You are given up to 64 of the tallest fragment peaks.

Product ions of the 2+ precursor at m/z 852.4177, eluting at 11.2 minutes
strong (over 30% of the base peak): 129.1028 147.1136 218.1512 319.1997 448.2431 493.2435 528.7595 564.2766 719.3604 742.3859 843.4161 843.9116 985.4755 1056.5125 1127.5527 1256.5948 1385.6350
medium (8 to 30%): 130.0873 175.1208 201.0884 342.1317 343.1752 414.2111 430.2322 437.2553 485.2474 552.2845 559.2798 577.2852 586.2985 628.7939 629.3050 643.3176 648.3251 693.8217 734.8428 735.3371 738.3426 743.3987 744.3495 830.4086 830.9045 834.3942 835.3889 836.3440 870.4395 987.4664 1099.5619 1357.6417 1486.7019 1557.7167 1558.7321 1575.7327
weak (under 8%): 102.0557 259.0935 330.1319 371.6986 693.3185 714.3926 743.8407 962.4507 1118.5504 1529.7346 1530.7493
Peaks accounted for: 102.06: immonium E, 129.10: y1-H2O, 130.09: y1-NH3, 147.11: y1, 201.09: int. EA, 218.15: y2, 259.09: int. EE, 319.20: y3, 330.13: int. AEE, 343.18: b3, 371.70: b8++, 414.21: b4, 430.23: y4-H2O, 448.24: y4, 485.25: b5, 493.24: b10++, 528.76: b11++, 559.28: y5-H2O, 564.28: b12++, 577.29: y5, 586.30: b6, 628.79: b13++, 643.32: b7, 648.33: y6, 693.32: b14++, 693.82: b14++ 13C, 714.39: a8, 719.36: y7, 734.84: b15-H2O++, 735.34: b15-NH3++, 742.39: b8, 743.84: b15++, 834.39: y8, 843.42: parent-H2O++, 843.91: parent-NH3++, 870.44: b9, 962.45: y9, 985.48: b10, 1056.51: b11, 1099.56: a12, 1118.55: y11, 1127.55: b12, 1256.59: b13, 1357.64: a14, 1385.64: b14, 1486.70: b15, 1529.73: y16-H2O, 1530.75: y16-H2O 13C, 1557.72: b16, 1558.73: b16 13C
Assignment: RGEAATGVQDAAEETAK
Conf.: confident
Alternative assignments: n/a
Molecular formula: C68H114N22O29
Calculated monoisotopic mass: 1702.8122 Da
Cleavages seen: 14 of 16
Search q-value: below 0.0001
Protein match: Chemotaxis protein (C3Y92_12585, A0A4P6HLF4)
Measured neutral mass: 1702.821 Da
Order not fixed by the main ion series: R1-E3

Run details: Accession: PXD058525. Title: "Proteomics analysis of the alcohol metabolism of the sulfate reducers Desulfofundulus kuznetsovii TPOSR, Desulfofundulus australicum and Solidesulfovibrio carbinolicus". Sample details: material: cells; genotype: wild type; treatment: electron donor: ethanol; dose: 20 mM; medium: sulfate basal medium with cobalt and vitamin B12; time: mid-exponential phase. The enzyme used for digestion was trypsin. For these measurements the instrument was Orbitrap Exploris 480 and fragmentation was done by HCD.